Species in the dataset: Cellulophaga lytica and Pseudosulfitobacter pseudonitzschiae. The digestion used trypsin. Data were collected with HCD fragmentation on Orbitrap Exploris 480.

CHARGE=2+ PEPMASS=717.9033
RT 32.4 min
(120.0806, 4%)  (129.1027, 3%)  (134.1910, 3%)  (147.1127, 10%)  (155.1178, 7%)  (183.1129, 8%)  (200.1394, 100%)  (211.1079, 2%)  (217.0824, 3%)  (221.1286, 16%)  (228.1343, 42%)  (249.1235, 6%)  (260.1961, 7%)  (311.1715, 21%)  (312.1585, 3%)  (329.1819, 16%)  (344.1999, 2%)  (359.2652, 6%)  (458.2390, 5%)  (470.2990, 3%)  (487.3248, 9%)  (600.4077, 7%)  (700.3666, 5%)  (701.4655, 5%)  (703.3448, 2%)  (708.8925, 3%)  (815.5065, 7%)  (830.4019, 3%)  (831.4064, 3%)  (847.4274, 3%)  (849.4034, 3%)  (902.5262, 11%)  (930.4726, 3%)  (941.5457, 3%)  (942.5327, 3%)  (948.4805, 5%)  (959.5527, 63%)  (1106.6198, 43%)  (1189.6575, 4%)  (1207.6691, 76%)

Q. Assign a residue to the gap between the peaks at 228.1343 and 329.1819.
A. Subtraction gives 101.0476, which matches the residue mass of threonine (T) (101.0477).

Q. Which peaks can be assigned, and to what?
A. [(147.1127, "y_1 +K"), (260.1961, "y_2 +I"), (359.2652, "y_3 +V"), (487.3248, "y_4 +Q"), (600.4077, "y_5 +L"), (815.5065, "y_7 +NT"), (902.5262, "y_8 +S"), (959.5527, "y_9 +G"), (1106.6198, "y_10 +F"), (1207.6691, "y_11 +T"), (228.1343, "b_2 +NI"), (329.1819, "b_3 +T"), (948.4805, "b_9"), (129.1027, "y_1-H2O"), (470.2990, "y_4-NH3"), (941.5457, "y_9-H2O"), (942.5327, "y_9-NH3"), (1189.6575, "y_11-H2O"), (211.1079, "b_2-NH3"), (311.1715, "b_3-H2O"), (312.1585, "b_3-NH3"), (458.2390, "b_4-H2O"), (930.4726, "b_9-H2O"), (200.1394, "a_2"), (708.8925, "p-H2O++"), (221.1286, "int TF-CO"), (249.1235, "int TF"), (120.0806, "immonium F")]

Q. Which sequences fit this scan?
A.
1. NITFGSNTLQVIK | 0.99